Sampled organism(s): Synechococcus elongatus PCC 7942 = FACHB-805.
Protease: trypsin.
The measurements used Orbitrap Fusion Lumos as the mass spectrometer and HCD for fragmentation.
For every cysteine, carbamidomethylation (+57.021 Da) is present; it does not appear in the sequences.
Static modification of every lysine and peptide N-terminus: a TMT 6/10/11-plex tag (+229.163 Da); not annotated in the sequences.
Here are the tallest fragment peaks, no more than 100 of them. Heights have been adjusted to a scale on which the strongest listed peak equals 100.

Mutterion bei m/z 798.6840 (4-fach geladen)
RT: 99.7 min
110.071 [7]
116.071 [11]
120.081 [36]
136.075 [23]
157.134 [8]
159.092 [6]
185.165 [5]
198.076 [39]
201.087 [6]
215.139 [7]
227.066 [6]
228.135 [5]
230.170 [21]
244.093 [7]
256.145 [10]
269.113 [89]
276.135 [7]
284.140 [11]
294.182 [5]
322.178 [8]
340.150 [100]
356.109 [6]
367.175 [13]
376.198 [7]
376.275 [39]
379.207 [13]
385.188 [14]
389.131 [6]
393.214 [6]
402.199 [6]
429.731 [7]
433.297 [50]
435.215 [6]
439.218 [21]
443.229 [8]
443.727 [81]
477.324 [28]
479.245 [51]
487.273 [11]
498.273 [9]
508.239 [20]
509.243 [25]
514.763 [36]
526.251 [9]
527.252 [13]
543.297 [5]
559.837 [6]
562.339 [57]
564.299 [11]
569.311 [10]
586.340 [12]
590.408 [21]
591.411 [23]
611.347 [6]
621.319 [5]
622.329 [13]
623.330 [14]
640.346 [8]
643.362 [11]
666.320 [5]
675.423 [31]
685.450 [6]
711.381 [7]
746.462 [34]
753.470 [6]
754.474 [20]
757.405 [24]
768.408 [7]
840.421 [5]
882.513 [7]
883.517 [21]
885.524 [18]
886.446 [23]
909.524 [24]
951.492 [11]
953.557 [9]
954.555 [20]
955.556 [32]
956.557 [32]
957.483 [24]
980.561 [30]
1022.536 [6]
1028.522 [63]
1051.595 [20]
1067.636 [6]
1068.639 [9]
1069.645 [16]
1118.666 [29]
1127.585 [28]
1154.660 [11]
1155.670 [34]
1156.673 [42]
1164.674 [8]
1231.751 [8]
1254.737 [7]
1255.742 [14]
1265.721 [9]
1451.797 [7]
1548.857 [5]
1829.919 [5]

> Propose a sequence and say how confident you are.
QEVGNEAAVLGFAGAPWTLAAYAIEGK (99%)

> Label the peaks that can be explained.
376.275 [y1], 433.297 [y2], 562.339 [y3], 675.423 [y4], 746.462 [y5], 909.524 [y6], 980.561 [y7], 1051.595 [y8], 1164.674 [y9], 1265.721 [y10], 1451.797 [y11], 1548.857 [y12], 487.273 [b2], 586.340 [b3], 643.362 [b4], 757.405 [b5], 886.446 [b6], 957.483 [b7], 1028.522 [b8], 1127.585 [b9], 569.311 [b3-NH3], 276.135 [GFA internal], 367.175 [PWT-H2O internal], 385.188 [PWT internal], 498.273 [PWTL internal], 640.346 [PWTLAA internal], 120.081 [Imm-F], 136.075 [Imm-Y], 159.092 [Imm-W], 230.170 [tag ion]

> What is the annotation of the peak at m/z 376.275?
The annotation at m/z 376.275 is y1, which stands for the last residue (K), charge 1+.

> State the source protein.
Uroporphyrinogen decarboxylase (hemE, P16891), residues 134 to 160.

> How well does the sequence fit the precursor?
The theoretical value, m/z 798.6840, yields a relative error of 0.0 ppm.